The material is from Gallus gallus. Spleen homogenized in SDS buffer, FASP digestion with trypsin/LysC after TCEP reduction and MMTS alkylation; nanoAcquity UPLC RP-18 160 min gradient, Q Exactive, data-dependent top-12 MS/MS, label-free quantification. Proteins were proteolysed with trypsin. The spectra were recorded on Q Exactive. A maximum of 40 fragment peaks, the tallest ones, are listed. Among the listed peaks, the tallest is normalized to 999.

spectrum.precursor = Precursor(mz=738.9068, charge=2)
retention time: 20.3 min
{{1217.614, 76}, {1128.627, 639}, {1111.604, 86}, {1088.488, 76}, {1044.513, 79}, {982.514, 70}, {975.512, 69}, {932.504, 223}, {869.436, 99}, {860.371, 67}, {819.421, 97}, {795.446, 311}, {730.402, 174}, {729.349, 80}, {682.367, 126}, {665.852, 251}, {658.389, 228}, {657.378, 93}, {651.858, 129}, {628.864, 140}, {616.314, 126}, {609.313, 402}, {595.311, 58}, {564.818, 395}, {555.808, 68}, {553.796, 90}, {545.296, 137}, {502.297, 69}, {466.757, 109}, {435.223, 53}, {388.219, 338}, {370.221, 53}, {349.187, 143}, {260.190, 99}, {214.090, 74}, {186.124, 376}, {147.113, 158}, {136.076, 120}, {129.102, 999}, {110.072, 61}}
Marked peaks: y1 147.113, y4 502.297, y6 658.389, y7 795.446, y8 932.504, y8^2 466.757, y10 1128.627, y10^2 564.818, y11^2 628.864, y12^2 657.378, b3 349.187, b6 682.367, b7 819.421, b9 975.512, b11 1217.614, b11^2 609.313, b12^2 665.852, y1-18 129.102, y10-17 1111.604, int GK 186.124, imm H 110.072, imm Y 136.076
Top hit: YGKPVHHGVNQLK [confident, 99%]
Share of listed intensity explained: 73%; Bond coverage: 9 of 12; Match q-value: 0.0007; Protein's organism: Gallus gallus; Peptide ends: one end was not made by the enzyme